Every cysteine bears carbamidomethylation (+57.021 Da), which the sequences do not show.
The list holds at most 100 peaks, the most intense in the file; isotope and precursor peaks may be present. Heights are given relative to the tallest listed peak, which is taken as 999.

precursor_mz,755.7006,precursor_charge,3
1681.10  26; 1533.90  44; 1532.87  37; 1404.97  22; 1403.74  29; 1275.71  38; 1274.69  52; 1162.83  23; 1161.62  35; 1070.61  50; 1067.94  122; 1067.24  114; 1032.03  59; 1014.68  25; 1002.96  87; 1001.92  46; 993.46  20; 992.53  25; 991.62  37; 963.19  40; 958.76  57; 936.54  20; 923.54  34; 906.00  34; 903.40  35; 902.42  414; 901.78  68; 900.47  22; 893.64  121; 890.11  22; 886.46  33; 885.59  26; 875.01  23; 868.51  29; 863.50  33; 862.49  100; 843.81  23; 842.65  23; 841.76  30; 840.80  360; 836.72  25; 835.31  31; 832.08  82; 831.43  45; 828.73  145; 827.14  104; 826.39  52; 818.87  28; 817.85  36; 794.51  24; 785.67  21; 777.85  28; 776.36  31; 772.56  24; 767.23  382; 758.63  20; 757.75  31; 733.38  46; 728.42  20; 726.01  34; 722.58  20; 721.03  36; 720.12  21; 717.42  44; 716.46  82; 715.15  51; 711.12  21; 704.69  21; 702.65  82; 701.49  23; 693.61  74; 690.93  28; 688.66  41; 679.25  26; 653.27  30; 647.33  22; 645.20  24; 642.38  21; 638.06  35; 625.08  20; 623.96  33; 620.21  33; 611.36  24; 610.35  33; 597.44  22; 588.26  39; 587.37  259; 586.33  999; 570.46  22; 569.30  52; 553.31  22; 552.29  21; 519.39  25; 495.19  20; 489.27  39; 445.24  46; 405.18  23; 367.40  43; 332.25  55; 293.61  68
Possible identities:
1. DFSIFFEKFLEEFPERAN | very high, 99%
Mods: none
Molecular formula: C108H149N23O31
Calculated monoisotopic mass: 2264.0790 Da
Bonds covered: 12 of 17
Protein match: Pheromone-processing carboxypeptidase kex1 (kex1, O60123)
Protein positions: 149-166
Species: Schizosaccharomyces pombe
Order not shown by the fragments: D1-S3, F6-E7, E15-A17
Matched peaks:
445.24  b4-H2O
489.27  y4
586.33  y5
587.37  y5 iso1
610.35  b5
702.65  b11 2+
716.46  y6-NH3
717.42  y6-NH3 iso1
733.38  y6
767.23  b12 2+
828.73  y13 2+
840.80  b13 2+
862.49  y7
863.50  y7 iso1
886.46  b7
902.42  y14 2+
958.76  y15 2+
991.62  y8
992.53  y8 iso1
1014.68  b8
1067.24  b17 2+
1161.62  b9
1274.69  b10
1275.71  b10 iso1
1403.74  b11
1532.87  b12
1533.90  b12 iso1

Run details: Origin (species): Schizosaccharomyces pombe OY26. Recorded for this sample: strain: oy26; material: whole cell lysate; extract: in-gel digest with AspN. The enzyme used for digestion was Asp-N. Acquired on LTQ Orbitrap Elite with CID. Fragment masses are of low resolution, good to about 0.5 m/z.